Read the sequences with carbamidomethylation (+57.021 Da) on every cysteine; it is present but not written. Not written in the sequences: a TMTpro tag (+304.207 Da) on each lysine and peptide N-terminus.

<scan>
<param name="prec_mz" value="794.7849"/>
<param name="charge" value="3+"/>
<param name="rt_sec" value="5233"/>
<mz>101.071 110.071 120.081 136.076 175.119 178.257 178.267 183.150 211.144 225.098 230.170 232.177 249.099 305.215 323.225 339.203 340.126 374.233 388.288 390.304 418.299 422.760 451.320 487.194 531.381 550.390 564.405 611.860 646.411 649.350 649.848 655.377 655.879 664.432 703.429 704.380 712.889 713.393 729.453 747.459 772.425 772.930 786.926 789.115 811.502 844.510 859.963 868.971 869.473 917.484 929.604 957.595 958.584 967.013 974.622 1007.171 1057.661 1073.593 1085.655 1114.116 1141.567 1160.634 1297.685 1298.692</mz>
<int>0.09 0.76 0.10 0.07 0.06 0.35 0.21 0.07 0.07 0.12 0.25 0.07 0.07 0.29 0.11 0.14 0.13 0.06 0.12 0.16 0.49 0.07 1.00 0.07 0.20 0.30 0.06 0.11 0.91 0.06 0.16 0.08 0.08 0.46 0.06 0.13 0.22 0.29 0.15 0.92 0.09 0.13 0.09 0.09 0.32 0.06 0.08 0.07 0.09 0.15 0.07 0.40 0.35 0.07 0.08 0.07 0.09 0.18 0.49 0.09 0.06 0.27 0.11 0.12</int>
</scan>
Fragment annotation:
451.32	y1 +K
550.39	y2 +V
664.43	y3 +N
811.50	y4 +F
1073.59	y6 +DF
1160.63	y7 +S
1297.69	y8 +H
649.35	y8^2
868.97	y12^2
418.30	b1 +I
531.38	b2 +L
646.41	b3 +D
747.46	b4 +T
844.51	b5 +P
957.60	b6 +L
1085.66	b7 +Q
611.86	b8^2 +H
655.38	b9^2 +S
712.89	b10^2 +D
859.96	b12^2 +FF
917.48	y13-H2O^2
729.45	b4-H2O
704.38	b10-NH3^2
390.30	a1
929.60	a6
1057.66	a7
789.12	precursor-NH3^3
183.15	PL-CO internal
211.14	PL internal
225.10	HS internal
339.20	PLQ internal
340.13	HSD internal
487.19	HSDF internal
101.07	imm Q
110.07	imm H
120.08	imm F
305.22	tag ion
655.88	b9^2 13C
713.39	b10^2 13C
869.47	y12^2 13C
1298.69	y8 13C
Best match: ILDTPLQHSDFFNVK 0.99
Mods: only the fixed ones; Chemical formula: C98[13C]14H174N22[15N]4O30; Calculated mass: 2381.3240 Da; Error: +3.7 ppm; Cleavages seen: 14 of 14; Taxon: Mus musculus; Order taken from the database: none

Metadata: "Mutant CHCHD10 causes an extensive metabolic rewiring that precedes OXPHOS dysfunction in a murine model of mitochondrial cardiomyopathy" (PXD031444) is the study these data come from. The sample was prepared from Mus musculus. Sample details: material: heart. The protein sample was treated with trypsin for digestion. Recorded with HCD fragmentation (instrument: Orbitrap Fusion Lumos).